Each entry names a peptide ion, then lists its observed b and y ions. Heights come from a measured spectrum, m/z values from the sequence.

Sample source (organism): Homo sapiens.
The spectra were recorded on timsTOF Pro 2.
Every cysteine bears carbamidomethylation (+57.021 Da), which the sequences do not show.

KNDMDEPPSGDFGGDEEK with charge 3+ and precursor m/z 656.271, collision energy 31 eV
405.198 ... 434 y3; 489.213 ... 458 b4; 569.238 ... 1000 y11++; 577.246 ... 462 y5; 593.738 ... 571 b11++; 604.240 ... 972 b5; 617.765 ... 656 y12++; 634.268 ... 358 y6; 682.286 ... 495 y13++; 733.282 ... 812 b6;
781.336 ... 509 y7; 830.335 ... 519 b7; 896.363 ... 335 y8; 953.385 ... 373 y9; 1040.417 ... 325 y10; 1071.441 ... 113 b10; 1137.469 ... 443 y11

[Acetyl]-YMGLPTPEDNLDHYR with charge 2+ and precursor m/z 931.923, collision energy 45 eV
604.280 ... 753 b5; 817.395 ... 124 y6; 931.423 ... 1000 b8; 932.422 ... 910 y7; 1046.450 ... 517 b9; 1388.604 ... 596 b12

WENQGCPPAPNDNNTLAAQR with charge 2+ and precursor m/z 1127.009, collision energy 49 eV
445.252 ... 655 y4; 558.336 ... 747 y5; 775.283 ... 542 b6; 969.388 ... 1000 b8; 1040.425 ... 317 b9; 1213.592 ... 817 y11; 1478.735 ... 380 y14

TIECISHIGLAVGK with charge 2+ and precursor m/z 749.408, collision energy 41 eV
344.182 ... 383 b3; 374.240 ... 597 y4; 504.212 ... 444 b4; 544.345 ... 322 y6; 657.429 ... 1000 y7; 704.328 ... 362 b6; 794.488 ... 275 y8; 841.387 ... 393 b7; 881.520 ... 566 y9; 954.471 ... 240 b8;
994.604 ... 592 y10; 1011.493 ... 525 b9; 1124.577 ... 301 b10; 1154.635 ... 515 y11; 1195.614 ... 271 b11; 1283.678 ... 296 y12

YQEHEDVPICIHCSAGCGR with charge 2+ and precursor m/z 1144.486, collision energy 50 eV
449.193 ... 655 y4; 607.262 ... 65 y6; 687.273 ... 1000 b5; 767.292 ... 640 y7; 901.369 ... 655 b7; 904.351 ... 684 y8; 1111.505 ... 417 b9; 1387.603 ... 532 y12